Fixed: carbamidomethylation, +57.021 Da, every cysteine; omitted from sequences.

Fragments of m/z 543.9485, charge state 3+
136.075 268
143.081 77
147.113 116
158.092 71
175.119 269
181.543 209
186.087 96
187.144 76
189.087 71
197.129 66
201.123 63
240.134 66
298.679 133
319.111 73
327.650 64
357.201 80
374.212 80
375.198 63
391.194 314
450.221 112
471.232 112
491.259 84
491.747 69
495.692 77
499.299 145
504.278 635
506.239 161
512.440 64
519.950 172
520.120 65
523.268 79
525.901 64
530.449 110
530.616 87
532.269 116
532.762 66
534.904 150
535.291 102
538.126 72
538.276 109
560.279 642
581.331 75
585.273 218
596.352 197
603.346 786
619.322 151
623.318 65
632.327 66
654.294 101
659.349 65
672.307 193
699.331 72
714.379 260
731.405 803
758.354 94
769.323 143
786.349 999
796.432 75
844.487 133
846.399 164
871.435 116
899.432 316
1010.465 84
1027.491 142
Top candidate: RANENSNIQVLSER [high, 99%]
Matched intensity: 58% | Backbone bonds with an ion: 9 of 13 | Organism: Homo sapiens | Residues whose order the peaks leave open: R1-E4, S12-E13
Annotation: 175.119 = y1+ +R; 391.194 = y3+ +SE; 504.278 = y4+ +L; 603.346 = y5+ +V; 731.405 = y6+ +Q; 844.487 = y7+ +I; 471.232 = b4+; 585.273 = b5+ +N; 672.307 = b6+ +S; 786.349 = b7+ +N; 899.432 = b8+ +I; 450.221 = b8++; 1027.491 = b9+ +Q; 158.092 = y1-NH3+; 714.379 = y6-NH3+; 357.201 = y6-H2O++; 654.294 = b6-H2O+; 327.650 = b6-H2O++; 769.323 = b7-NH3+; 1010.465 = b9-NH3+; 758.354 = a7+; 871.435 = a8+; 538.276 = prec-NH3+++; 186.087 = AN internal; 201.123 = LS internal

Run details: Source species: Homo sapiens. Digest: trypsin. Which instrument and fragmentation? Orbitrap Fusion Lumos and HCD.